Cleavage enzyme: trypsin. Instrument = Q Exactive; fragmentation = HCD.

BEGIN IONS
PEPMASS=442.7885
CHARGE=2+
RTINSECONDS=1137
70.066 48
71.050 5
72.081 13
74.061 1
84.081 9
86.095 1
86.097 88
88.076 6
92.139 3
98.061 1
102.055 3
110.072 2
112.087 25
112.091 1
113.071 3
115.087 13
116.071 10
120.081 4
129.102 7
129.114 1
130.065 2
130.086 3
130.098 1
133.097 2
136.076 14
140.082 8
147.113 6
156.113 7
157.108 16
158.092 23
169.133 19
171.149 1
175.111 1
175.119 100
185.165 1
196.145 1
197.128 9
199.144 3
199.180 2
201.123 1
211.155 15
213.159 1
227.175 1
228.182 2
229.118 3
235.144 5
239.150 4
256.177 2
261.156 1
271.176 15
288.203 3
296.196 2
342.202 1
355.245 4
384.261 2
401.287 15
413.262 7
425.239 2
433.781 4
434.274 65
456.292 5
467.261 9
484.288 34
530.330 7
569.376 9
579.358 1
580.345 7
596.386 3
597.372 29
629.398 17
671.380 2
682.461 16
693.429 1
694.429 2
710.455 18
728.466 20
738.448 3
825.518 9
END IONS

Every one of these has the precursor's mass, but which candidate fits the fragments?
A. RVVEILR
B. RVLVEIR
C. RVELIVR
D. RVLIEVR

Best fit: A

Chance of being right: 99%
Fragment assignments:
- 72.08: immonium V
- 86.10: immonium L/I
- 102.06: immonium E
- 112.09: immonium R-NH3
- 129.11: a(1)
- 157.11: y(1)-H2O
- 158.09: y(1)-NH3
- 171.15: internal-VV-CO
- 175.12: y(1)
- 199.14: internal-VV
- 199.18: internal-IL-CO
- 201.12: internal-VE-CO
- 227.18: internal-IL
- 228.18: a(2)
- 229.12: internal-VE
- 239.15: b(2)-NH3
- 256.18: b(2)
- 271.18: y(2)-NH3
- 288.20: y(2)
- 342.20: internal-VEI
- 355.25: b(3)
- 384.26: y(3)-NH3
- 401.29: y(3)
- 433.78: p-H2O²⁺
- 434.27: p-NH3²⁺
- 456.29: a(4)
- 467.26: b(4)-NH3
- 484.29: b(4)
- 530.33: y(4)
- 569.38: a(5)
- 579.36: b(5)-H2O
- 580.35: b(5)-NH3
- 597.37: b(5)
- 629.40: y(5)
- 682.46: a(6)
- 693.43: b(6)-NH3
- 710.46: b(6)
- 728.47: y(6)